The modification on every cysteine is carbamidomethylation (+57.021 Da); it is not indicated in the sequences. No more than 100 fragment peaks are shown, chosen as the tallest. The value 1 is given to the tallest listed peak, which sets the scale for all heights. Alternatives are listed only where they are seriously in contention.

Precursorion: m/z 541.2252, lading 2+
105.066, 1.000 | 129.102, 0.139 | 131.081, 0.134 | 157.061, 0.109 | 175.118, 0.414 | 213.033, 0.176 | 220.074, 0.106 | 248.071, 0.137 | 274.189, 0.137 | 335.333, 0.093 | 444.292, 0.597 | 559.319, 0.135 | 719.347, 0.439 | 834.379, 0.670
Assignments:
  175.118 y1 +R
  274.189 y2 +V
  444.292 y4 +GI
  559.319 y5 +D
  719.347 y6 +C
  834.379 y7 +D
  248.071 b2 +SC
  220.074 a2
Proposed sequence: SCDCDGIVR
Est. probability: 99%
Formula: C40H68N14O17S2; Calculated mass: 1080.4328 Da; Precursor mass error: +2.8 ppm; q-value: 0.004; From protein: Fibrinogen C-terminal domain-containing protein (DPMN_157166, A0A9D4EEY0); Position in protein: 109-117; Species: Dreissena polymorpha; Measured neutral mass: 1080.436 Da; Order taken from the database: S1-C2, G6-I7

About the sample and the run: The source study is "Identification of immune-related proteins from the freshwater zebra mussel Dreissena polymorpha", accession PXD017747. Taxon: Dreissena polymorpha. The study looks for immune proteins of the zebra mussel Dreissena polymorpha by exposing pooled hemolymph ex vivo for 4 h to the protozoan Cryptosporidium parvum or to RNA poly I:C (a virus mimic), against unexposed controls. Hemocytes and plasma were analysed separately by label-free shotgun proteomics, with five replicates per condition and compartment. Protease: trypsin. The measurements were made on Q Exactive HF.